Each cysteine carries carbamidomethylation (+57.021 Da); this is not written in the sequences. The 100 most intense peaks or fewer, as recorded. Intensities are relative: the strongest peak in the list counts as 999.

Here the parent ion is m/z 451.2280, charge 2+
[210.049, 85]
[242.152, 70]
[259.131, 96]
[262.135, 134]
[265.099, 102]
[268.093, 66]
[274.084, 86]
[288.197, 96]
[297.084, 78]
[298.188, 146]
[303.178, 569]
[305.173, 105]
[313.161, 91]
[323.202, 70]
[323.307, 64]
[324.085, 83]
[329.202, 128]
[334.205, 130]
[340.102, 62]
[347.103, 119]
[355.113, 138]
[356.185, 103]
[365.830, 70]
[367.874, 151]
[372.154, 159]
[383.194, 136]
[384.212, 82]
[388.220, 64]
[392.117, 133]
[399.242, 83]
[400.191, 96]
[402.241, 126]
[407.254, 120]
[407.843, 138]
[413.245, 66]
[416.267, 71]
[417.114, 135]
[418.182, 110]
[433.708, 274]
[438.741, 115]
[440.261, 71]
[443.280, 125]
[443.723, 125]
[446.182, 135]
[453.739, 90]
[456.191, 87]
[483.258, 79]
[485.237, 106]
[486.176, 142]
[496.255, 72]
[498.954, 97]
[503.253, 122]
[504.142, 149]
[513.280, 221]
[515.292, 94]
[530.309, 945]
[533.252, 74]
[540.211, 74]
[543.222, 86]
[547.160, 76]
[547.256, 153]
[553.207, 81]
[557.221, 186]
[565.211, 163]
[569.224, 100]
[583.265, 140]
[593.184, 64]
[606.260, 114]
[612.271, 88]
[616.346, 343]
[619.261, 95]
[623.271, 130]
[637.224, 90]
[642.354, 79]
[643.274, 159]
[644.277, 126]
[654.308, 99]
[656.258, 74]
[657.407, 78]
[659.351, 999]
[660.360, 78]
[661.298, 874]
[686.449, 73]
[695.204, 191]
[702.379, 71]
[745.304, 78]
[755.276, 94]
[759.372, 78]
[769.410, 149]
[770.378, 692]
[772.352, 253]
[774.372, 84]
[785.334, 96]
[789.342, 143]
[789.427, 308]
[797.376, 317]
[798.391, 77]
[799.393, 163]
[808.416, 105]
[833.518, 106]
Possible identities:
* NQENQLR 80%
* something unlisted 20%
Precursor neutral mass: 900.441 Da
Peak annotations: 372.154 -> b3, 399.242 -> y3-NH3, 416.267 -> y3, 485.237 -> internal ENQL, 513.280 -> y4-NH3, 530.309 -> y4, 659.351 -> y5, 660.360 -> y5 isotope, 769.410 -> y6-H2O, 770.378 -> y6-NH3

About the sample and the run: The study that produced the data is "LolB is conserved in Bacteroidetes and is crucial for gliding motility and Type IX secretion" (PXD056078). The biological source of the sample is Flavobacterium johnsoniae. Proteins were cut into peptides with trypsin. Spectra from timsTOF Pro.